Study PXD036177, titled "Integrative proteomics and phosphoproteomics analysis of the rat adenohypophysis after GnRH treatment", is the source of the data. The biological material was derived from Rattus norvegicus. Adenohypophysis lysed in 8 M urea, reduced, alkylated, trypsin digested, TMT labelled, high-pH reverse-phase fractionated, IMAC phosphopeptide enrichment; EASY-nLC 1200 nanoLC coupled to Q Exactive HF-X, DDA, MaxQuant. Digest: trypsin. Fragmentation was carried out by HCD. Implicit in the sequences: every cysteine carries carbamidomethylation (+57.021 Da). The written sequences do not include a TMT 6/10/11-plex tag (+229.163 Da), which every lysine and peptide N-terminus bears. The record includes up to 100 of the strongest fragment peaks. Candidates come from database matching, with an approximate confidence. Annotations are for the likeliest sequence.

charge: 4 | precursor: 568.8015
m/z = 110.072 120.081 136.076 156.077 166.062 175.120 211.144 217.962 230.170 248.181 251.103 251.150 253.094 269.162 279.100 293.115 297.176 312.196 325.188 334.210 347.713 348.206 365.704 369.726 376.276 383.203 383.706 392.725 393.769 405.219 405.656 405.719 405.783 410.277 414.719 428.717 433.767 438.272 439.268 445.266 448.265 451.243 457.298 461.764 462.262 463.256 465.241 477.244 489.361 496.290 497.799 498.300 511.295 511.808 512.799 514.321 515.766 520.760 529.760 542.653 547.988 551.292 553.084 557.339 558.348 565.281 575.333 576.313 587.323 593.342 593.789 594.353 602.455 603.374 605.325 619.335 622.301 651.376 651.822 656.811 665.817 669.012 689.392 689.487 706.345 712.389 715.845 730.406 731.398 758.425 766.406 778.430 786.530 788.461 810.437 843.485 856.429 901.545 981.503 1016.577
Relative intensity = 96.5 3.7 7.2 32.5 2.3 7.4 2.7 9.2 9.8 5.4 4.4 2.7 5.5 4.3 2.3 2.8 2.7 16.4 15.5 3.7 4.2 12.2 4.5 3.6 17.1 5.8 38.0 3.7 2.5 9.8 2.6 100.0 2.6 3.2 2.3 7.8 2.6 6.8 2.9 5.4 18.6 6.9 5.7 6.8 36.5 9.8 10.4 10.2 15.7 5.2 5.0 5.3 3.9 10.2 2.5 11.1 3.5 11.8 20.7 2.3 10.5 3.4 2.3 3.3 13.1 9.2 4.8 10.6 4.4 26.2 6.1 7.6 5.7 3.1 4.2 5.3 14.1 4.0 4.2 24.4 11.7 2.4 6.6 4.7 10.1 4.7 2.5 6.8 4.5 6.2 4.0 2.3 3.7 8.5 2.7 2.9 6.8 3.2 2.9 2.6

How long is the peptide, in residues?
Residues: 19.

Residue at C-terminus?
H (histidine).

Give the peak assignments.
110.072 [Imm-H], 136.076 [Imm-Y], 156.077 [y1+], 211.144 [int. PL], 230.170 [tag ion], 251.103 [int. DY-CO], 251.150 [y2-H2O+], 253.094 [int. HD], 269.162 [y2+], 279.100 [int. DY], 293.115 [int. YE], 297.176 [y5++], 325.188 [int. PLN], 348.206 [int. IHP], 365.704 [y6++], 383.203 [y3+], 383.706 [b5++], 438.272 [int. PLNL], 457.298 [b2+], 465.241 [b6++], 496.290 [y4+], 514.321 [b3+], 520.760 [b7-H2O++], 529.760 [b7++], 565.281 [b8++], 576.313 [y5-NH3+], 593.342 [y5+], 593.789 [b9++], 622.301 [b10++], 651.376 [b4+], 656.811 [b11-H2O++], 665.817 [b11++], 706.345 [b12-H2O++], 730.406 [y6+], 766.406 [b5+], 843.485 [y7+]

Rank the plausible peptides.
VQGHDYEAGGSVIHPLNLH
Match confidence: 99%

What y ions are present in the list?
y1, y2, y3, y4, y5, y6 and y7.

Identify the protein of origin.
Prenylcysteine oxidase 1 (Pcyox1, Q99ML5), residues 80 to 98.

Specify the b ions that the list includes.
b2, b3, b4, b5, b6, b7, b8, b9, b10 and b11.

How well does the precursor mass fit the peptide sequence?
The computed m/z is 568.7973; the error is therefore +7.5 ppm.